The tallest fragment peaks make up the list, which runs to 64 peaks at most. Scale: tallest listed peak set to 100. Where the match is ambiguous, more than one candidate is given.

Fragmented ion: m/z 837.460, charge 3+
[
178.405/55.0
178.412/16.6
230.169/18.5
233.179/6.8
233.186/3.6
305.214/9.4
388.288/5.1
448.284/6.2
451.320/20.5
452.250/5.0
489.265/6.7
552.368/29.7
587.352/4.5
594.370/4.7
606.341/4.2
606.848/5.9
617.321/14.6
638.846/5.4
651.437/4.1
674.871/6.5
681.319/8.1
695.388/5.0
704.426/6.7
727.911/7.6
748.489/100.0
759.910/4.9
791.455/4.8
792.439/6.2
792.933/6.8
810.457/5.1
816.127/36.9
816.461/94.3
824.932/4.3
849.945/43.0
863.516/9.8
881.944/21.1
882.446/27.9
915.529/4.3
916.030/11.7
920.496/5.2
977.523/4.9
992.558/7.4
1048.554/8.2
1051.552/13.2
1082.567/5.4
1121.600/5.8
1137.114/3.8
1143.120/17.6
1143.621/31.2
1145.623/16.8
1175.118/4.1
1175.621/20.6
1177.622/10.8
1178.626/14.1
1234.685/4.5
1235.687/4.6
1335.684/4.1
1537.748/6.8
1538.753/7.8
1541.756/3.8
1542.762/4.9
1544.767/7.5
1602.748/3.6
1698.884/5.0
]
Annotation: 305.214 [tag ion], 451.320 [y1], 452.250 [b1], 552.368 [y2], 617.321 [b3-CH4SO], 638.846 [b5^2], 651.437 [y3], 681.319 [b3], 695.388 [b6^2], 748.489 [y4], 759.910 [b7^2], 816.127 [parent-CH4SO^3], 816.461 [parent-CH4SO^3 M+1], 863.516 [y5], 881.944 [b9^2], 882.446 [b9^2 M+1], 915.529 [y10^2], 992.558 [y6], 1121.600 [y7], 1234.685 [y8], 1235.687 [y8 M+1], 1698.884 [b9-CH4SO]
Likeliest peptide: [TMTpro]-M[Oxidation]NDYK[TMTpro]LEEDPVTK[TMTpro], 99%
PTMs: a TMTpro tag on the N-terminus, oxidation on M1, a TMTpro tag on K5 and a TMTpro tag on K13
Molecular formula: C92[13C]21H183N19[15N]6O35S
Theoretical neutral mass: 2509.3556 Da
Bond coverage: 10 of 12
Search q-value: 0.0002
Protein's organism: Homo sapiens

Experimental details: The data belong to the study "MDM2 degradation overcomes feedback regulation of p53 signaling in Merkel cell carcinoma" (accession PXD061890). This sample is of Homo sapiens origin. Protein digestion was performed with trypsin. MS instrument: Orbitrap Fusion Lumos | fragmentation: HCD.